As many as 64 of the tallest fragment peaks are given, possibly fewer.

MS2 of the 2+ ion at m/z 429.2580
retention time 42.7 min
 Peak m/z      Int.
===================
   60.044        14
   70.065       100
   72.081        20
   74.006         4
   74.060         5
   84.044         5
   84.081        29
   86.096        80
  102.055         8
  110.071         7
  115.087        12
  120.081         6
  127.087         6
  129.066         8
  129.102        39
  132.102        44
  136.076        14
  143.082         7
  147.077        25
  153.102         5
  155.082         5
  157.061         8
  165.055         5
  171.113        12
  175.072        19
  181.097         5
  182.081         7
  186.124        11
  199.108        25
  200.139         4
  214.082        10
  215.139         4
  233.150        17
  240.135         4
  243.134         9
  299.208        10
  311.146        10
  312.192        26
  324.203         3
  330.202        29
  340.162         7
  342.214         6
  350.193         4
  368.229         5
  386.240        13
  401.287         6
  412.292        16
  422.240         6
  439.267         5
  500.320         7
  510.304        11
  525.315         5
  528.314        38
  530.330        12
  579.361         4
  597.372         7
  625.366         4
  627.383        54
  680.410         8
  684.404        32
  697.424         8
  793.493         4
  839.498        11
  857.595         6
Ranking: {"AAKASVPTI": "fairly confident, 95%"}
Mods: none
Precursor mass error: -0.4 ppm
Intensity explained: 57%
Bonds covered: 5 of 8
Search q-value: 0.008
Protein match: Talin-1 (TLN1, Q9Y490)
Residues: 1003-1011
Protein's organism: Homo sapiens
Observed mass: 856.501 Da
Stretches of unproven order: K3-A4, S5-V6
Peaks accounted for:
60.04 immonium S
70.07 immonium P
72.08 immonium V
74.06 immonium T
84.08 immonium K-NH3
86.10 immonium L/I
115.09 a2+
132.10 y1+
143.08 b2+
171.11 int(PT-CO)
181.10 int(PT-H2O)
199.11 int(PT)
200.14 int(AK)
215.14 y2-H2O+
233.15 y2+
312.19 y3-H2O+
324.20 b4-H2O+
330.20 y3+
342.21 b4+
386.24 int(KASV)
500.32 a6+
510.30 b6-H2O+
528.31 b6+
597.37 a7+
625.37 b7+
697.42 y7-H2O+

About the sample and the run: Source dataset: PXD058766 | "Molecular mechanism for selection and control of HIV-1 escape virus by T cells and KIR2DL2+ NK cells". The study's record names Homo sapiens and Human immunodeficiency virus 1. Recorded for this sample: strain: CD4.221-C*12:02; material: B lymphoblastoid cells; treatment: HIV-1 NL4-3 PolV472A infection; genotype: virus Pol V472A mutant; time: 3 days post infection; extract: HLA class I peptides (W6/32 immunoprecipitation); fraction: even fraction pool. The peptides under study were measured in the absence of a protease digestion step. Run on Q Exactive HF.